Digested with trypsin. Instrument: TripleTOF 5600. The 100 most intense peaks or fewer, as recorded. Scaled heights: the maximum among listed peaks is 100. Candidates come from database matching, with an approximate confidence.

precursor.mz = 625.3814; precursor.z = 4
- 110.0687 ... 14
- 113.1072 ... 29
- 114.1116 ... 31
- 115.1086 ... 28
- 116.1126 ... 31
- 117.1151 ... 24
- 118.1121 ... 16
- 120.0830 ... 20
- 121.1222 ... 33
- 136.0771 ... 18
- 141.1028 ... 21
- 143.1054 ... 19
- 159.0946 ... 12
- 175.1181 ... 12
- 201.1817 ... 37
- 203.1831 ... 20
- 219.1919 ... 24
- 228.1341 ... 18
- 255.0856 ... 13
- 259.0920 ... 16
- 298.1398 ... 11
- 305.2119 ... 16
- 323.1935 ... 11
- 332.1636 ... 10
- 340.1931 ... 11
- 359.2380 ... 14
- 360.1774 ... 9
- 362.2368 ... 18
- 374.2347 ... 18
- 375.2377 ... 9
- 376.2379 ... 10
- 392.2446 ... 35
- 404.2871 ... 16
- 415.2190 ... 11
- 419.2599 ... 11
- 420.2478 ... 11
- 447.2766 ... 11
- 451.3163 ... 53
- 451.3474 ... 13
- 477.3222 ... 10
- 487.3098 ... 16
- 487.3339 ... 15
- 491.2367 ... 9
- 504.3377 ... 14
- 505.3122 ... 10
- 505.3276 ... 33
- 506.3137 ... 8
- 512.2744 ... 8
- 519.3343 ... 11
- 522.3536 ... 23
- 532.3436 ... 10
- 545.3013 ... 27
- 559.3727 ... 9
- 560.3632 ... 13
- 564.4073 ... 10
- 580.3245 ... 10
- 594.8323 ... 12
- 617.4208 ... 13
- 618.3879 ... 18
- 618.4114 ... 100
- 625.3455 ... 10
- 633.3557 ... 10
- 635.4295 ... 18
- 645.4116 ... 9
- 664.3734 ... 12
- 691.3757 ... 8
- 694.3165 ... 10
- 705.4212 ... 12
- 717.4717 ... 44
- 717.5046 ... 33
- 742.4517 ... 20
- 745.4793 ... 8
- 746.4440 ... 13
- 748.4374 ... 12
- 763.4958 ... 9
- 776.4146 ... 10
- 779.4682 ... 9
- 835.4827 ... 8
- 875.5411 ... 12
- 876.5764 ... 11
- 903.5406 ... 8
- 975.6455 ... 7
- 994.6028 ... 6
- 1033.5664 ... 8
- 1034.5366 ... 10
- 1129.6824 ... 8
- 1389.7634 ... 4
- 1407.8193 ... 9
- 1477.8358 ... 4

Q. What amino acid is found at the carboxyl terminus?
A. K (lysine).

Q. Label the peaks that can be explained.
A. y1+ (451.32); y2+ (522.35); y4+ (763.50); y5+ (876.58); y6+ (975.65); y12++ (742.45); b1+ (392.24); b2+ (505.33); b3+ (618.41); b4+ (717.47); b10+ (1129.68); y4-H2O+ (745.48); y11-NH3++ (705.42); internal LGG (228.13); imm H (110.07); tag ion (305.21); tag reporter (113.11); tag reporter (114.11); tag reporter (115.11); tag reporter (116.11); tag reporter (117.12); tag reporter (118.11); tag reporter (121.12)

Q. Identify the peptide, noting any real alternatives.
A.
* (itraq8)-SILVLGGAGGVGTHVIQLAK(itraq8) | high